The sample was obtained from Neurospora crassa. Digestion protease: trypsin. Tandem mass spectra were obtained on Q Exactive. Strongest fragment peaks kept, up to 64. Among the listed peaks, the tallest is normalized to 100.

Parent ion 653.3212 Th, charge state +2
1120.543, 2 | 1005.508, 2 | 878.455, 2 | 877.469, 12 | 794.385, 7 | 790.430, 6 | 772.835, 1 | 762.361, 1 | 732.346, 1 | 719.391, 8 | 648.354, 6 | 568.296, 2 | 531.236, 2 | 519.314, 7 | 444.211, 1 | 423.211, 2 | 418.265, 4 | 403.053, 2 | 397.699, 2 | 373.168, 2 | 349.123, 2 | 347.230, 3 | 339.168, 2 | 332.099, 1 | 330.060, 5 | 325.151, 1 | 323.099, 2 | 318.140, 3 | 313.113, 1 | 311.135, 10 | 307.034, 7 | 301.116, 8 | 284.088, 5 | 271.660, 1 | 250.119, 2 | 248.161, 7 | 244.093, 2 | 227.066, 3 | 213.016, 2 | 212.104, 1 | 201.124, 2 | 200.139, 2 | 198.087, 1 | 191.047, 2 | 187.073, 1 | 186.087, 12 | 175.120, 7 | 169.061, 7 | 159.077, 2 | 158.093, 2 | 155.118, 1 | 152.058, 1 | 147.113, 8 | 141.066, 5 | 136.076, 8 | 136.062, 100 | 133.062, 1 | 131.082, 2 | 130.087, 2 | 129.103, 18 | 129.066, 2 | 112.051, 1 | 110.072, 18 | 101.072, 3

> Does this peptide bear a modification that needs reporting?
Modifications to report: none.

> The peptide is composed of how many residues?
13 residues long.

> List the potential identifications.
ANDQSAAETAVTK
Conf.: firm, 99%

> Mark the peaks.
y1 (147.113) | y2 (248.161) | y3 (347.230) | y4 (418.265) | y5 (519.314) | y6 (648.354) | y7 (719.391) | y8 (790.430) | y9 (877.469) | y10 (1005.508) | y11 (1120.543) | b2 (186.087) | b3 (301.116) | y1-H2O (129.103) | y1-NH3 (130.087) | b2-NH3 (169.061) | b3-NH3 (284.088) | a2 (158.093) | Q immonium (101.072)

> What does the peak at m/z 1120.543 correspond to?
The identity of the m/z 1120.543 peak is y11: the last 11 residues (DQSAAETAVTK), charge 1+.

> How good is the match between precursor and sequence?
m/z (calc) = 653.3177; error = +5.4 ppm.

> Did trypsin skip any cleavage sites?
The peptide contains none.

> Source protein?
ATP-dependent bile acid permease (NCU03591, Q7S770), residues 447 to 459.